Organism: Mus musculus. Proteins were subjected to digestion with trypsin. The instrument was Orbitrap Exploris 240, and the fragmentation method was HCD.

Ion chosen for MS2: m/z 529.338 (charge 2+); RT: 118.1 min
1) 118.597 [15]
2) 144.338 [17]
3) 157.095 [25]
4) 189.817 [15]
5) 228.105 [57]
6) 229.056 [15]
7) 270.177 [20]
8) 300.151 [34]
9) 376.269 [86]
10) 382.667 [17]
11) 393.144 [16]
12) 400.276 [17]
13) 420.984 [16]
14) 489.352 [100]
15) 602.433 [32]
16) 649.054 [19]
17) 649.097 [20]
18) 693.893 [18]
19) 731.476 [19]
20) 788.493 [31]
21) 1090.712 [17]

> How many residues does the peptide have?
It contains 7 residues.

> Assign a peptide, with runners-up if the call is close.
#1 [Acetyl]-VSVQLIK[TMT6plex]: 95%

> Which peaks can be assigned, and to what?
376.269 is y1; 489.352 is y2; 602.433 is y3

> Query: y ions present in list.
y1, y2 and y3.

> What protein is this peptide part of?
GRAM domain-containing protein 2A (Gramd2a, Q3V3G7), residues 132 to 138.

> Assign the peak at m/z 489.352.
The m/z 489.352 peak is y2, meaning the last 2 residues (IK), charge 1+.